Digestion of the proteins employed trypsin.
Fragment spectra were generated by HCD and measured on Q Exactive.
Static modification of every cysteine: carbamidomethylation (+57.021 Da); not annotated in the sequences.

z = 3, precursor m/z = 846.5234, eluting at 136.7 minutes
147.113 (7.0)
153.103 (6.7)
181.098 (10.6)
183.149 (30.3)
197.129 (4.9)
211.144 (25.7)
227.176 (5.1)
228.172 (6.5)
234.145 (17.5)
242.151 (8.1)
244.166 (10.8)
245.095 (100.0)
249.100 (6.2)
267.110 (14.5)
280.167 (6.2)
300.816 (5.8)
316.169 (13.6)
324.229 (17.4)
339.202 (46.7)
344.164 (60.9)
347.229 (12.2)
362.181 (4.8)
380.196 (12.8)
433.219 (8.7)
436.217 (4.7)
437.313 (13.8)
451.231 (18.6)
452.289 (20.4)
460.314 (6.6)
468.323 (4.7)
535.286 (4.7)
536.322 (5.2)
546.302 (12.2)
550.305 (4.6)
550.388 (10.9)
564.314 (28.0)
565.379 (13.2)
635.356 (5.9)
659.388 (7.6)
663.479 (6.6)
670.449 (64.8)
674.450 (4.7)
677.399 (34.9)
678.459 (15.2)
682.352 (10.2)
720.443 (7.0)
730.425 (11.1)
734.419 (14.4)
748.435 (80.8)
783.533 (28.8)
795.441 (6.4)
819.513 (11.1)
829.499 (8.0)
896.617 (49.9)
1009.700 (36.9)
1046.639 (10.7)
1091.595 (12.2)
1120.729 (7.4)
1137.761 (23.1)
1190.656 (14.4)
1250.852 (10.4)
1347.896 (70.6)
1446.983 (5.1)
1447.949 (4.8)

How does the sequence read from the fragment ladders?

The neutral mass of the precursor (m/z 846.5234, 3+) is 2536.548 Da.

y series | from C-terminus | start H2O + H+ (19.018):
y1 147.113: +128.095 = K
y2 234.145: +87.032 = S
y3 347.229: +113.084 = L/I
y4 460.314: +113.085 = L/I
y6 670.449: +210.135 = perhaps L/I + P (order unknown)
y7 783.533: +113.084 = L/I
y8 896.617: +113.084 = L/I
y9 1009.700: +113.083 = L/I
y10 1137.761: +128.061 = Q
y11 1250.852: +113.091 = L/I
y12 1347.896: +97.044 = P
y13 1446.983: +99.087 = V
Subtracting the last y ion from MH+: 1090.57 = an unassigned stretch

b ladder, read from the N-terminal end, beginning with a proton (1.007):
b2 267.110: +266.103 = perhaps E + H (order unknown)
b3 380.196: +113.086 = L/I
b4 451.231: +71.035 = A
b5 564.314: +113.083 = L/I
b6 677.399: +113.085 = L/I
b7 748.435: +71.036 = A
b(n) 1091.595: +343.160 = an unassigned stretch
b(n) 1190.656: +99.061 = V

The steps fix {266.103}LALLA{343.160}VPLQLLL{210.135}LLSK, where a mass stands for residues that they leave open. L = Leu or Ile.

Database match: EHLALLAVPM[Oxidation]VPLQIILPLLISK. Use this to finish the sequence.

266.103: EH, 266.102 by calculation
343.160: VPM[Oxidation], 343.157 by calculation
210.135: PL, 210.137 by calculation
Calculated mass 2536.543 Da; observed 2536.548 Da.

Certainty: almost certain
Fragment matches: int PM[Oxidation] (245.10); b7 (748.44); y12 (1347.90); y6 (670.45); int VPM[Oxidation] (344.16); y8 (896.62); b6++ (339.20); y9 (1009.70); b6 (677.40); int PL-CO (183.15); y7 (783.53); b5 (564.31); int PL (211.14); y10 (1137.76); int PLQI (452.29); b4 (451.23); y2 (234.15); int ILP (324.23); int PLQIIL (678.46); b2 (267.11); b11 (1190.66); int IILP (437.31); b3 (380.20); b10++ (546.30); y3 (347.23); b10 (1091.60); b7-H2O (730.43); y11 (1250.85); b4-H2O (433.22); int LQ (242.15); b8-H2O (829.50); b6-H2O (659.39); y10-NH3 (1120.73); y1 (147.11); a7 (720.44); y4 (460.31); b2-H2O (249.10); b12-H2O++ (635.36); a5 (536.32); y13 (1446.98); int LL (227.18); int VP (197.13); b3-H2O (362.18); y12++ (674.45)